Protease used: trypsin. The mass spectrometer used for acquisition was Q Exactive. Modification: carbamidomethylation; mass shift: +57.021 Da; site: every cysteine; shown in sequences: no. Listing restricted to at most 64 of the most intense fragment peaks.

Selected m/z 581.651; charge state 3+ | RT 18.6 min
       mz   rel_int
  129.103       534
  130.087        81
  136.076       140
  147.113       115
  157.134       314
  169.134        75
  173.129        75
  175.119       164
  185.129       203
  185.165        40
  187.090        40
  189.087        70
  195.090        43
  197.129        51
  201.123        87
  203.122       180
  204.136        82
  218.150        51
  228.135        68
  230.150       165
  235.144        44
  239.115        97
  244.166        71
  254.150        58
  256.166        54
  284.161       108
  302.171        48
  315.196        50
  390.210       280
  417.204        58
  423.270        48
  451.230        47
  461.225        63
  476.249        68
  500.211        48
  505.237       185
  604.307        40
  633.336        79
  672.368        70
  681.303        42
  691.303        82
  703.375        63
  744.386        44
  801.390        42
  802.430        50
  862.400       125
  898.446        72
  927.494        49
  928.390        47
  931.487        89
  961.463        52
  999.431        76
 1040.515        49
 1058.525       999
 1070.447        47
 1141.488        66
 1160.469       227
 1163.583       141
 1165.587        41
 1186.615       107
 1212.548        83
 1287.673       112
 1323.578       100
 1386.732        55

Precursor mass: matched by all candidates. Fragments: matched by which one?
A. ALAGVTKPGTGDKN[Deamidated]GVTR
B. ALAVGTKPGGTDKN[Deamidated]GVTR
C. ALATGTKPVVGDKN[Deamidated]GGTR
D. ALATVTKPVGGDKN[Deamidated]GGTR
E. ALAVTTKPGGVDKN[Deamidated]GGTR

D, ALATVTKPVGGDKN[Deamidated]GGTR. Looking at matched b and y ions, we get 4 for A, 4 for B, 8 for C, 13 for D and 11 for E.

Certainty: secure
Annotation:
y1+ 175.119
y4+ 390.210
y5+ 505.237
y6+ 633.336
y9+ 862.400
y10+ 961.463
y11+ 1058.525
y12+ 1186.615
y13+ 1287.673
y14+ 1386.732
y15++ 744.386
b2+ 185.129
b3+ 256.166
y11-H2O+ 1040.515
a2+ 157.134
int PV-CO 169.134
int TV-CO 173.129
int PV 197.129
int TV 201.123
int TK 230.150
int PVG 254.150
int TVT-H2O 284.161
int TVT 302.171